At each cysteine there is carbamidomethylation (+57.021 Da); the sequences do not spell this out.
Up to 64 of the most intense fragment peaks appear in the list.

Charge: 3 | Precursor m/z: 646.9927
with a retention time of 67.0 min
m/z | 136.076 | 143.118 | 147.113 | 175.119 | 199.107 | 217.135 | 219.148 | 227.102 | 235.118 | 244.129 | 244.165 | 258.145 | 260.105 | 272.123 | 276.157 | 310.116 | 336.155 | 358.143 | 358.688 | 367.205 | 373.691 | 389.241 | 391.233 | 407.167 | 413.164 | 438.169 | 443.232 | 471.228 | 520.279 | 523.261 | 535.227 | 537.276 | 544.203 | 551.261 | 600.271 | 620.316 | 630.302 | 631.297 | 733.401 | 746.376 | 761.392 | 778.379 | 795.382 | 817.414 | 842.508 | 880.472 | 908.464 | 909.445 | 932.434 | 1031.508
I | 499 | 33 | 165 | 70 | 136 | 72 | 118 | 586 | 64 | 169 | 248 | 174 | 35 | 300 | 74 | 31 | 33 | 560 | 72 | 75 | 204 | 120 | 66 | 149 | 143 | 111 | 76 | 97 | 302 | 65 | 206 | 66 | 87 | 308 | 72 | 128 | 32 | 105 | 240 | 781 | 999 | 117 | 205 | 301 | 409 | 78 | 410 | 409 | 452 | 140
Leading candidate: LPHGDQLFVDAPEMIEK
Confidence in the match: 0.99
Mods: none | Calculated mass: 1937.9557 Da | Error: +0.3 ppm | Matched intensity: 55% | Bonds covered: 9 of 16 | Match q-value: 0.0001 | From protein: Coatomer subunit beta-2 (At4g31490, Q9SV20) | Location: 161-177 | Organism: Arabidopsis thaliana | Residues whose order the peaks leave open: L1-L7, P12-E13
Fragment matches:
147.113 → y1
258.145 → y2-H2O
276.157 → y2
310.116 → int HGD
358.143 → int PEM
373.691 → y6^2
389.241 → y3
407.167 → int PHGD
413.164 → int DAPE
471.228 → int PEMI
520.279 → y4
535.227 → int PHGDQ
600.271 → int PEMIE
630.302 → b6-H2O
733.401 → a7
746.376 → y6
761.392 → b7
817.414 → y7
880.472 → a8
908.464 → b8
932.434 → y8
1031.508 → y9

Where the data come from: Organism(s): Arabidopsis thaliana. The enzyme used for digestion was trypsin. Instrument | Q Exactive.